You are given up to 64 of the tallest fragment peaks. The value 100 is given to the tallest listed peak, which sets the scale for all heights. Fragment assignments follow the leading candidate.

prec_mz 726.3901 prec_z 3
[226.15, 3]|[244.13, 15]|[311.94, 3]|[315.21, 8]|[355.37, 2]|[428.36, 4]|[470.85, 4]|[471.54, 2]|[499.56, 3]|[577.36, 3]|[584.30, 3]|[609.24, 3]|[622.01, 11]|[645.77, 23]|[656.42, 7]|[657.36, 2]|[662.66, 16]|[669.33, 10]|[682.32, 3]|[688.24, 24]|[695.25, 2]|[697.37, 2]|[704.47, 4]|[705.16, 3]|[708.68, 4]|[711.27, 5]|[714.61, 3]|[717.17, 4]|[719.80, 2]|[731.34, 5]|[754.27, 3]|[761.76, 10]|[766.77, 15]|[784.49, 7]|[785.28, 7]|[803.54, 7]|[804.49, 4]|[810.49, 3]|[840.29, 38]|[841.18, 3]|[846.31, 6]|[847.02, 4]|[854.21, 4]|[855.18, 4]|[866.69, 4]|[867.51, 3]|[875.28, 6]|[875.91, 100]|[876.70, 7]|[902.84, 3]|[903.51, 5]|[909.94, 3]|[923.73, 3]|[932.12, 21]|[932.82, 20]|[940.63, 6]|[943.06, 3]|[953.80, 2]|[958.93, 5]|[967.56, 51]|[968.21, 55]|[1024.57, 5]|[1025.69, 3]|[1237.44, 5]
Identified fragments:
656.42: y(6)
803.54: y(7)
940.63: y(8)
470.85: y(8)++
577.36: y(10)++
662.66: y(12)++
766.77: y(14)++
840.29: y(15)++
875.91: y(16)++
932.12: y(17)++
622.01: y(17)+++
669.33: y(19)+++
315.21: b(4)
1024.57: b(11)
761.76: b(15)++
244.13: b(3) or y(2)
645.77: y(18)+++ or b(19)+++
688.24: b(14)++ or y(20)+++
967.56: y(18)++ or b(19)++
657.36: y(6) isotope
804.49: y(7) isotope
1025.69: b(11) isotope
Proposed sequence: DGAAIAFAHGLNVHFGLIEPK
Reliability: high, 99%
Not ruled out: n/a
Modifications: none | Molecular formula: C101H153N27O27 | Calculated mass: 2176.1429 Da | Precursor mass error: +2.5 ppm | Intensity explained: 63% | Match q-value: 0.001 | Protein match: Ketol-acid reductoisomerase (NADP(+)) (ilvC, Q1MED4) | Location: 100-120 | Measured neutral mass: 2176.148 Da

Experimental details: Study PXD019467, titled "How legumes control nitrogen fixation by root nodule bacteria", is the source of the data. The sample derives from Rhizobium johnstonii 3841. Conditions of this sample: strain: 3841; material: bacterial cells (nodule bacteroids mixed with free-living cells); mix: unlabelled pea nodule bacteroids vs 15N-labelled free-living cells (AMS with succinate). Proteins were digested with trypsin. MS2 spectra: CID, acquired on LTQ Orbitrap. Fragment tolerance: 0.5 m/z.